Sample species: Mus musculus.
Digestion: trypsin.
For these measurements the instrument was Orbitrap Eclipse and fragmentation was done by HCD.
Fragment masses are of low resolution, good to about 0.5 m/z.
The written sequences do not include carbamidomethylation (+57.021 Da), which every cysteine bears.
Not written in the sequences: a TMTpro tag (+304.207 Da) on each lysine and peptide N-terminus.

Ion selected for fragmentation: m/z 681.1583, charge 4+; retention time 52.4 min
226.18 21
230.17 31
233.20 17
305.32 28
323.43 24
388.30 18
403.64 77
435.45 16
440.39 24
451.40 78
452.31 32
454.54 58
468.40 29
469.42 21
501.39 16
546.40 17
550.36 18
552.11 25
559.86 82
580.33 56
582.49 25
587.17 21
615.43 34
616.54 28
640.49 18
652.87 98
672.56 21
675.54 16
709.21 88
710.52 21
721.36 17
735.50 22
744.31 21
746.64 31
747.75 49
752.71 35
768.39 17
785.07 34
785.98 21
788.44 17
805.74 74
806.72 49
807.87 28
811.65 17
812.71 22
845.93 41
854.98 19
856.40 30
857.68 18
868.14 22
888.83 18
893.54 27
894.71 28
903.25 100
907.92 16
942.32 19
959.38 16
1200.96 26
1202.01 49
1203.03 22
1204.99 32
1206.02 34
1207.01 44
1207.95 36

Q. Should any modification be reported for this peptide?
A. No.

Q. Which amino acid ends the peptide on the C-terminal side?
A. Lysine, i.e. K.

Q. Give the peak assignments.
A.
226.18 → y1++
451.40 → y1
452.31 → y1 13C
454.54 → b3++
580.33 → y2
652.87 → b6++ or y9++
709.21 → b7++
752.71 → b8++
788.44 → y4-NH3
805.74 → y4
806.72 → y4 13C
845.93 → b10++
907.92 → y13++ or b3
959.38 → b12++

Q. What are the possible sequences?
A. GIKPIWISGENIPQEK
Estimated probability: 0.99
Runners-up: none in contention

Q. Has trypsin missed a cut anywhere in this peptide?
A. No, none.

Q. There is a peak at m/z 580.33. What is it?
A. The peak at m/z 580.33 is y2: the last 2 residues (EK), charge 1+.

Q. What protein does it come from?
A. Programmed cell death protein 2 (Pdcd2, P46718), residues 260 to 275; it is shared, with other genes numbering 1.

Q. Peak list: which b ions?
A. b3, b7, b8, b10 and b12.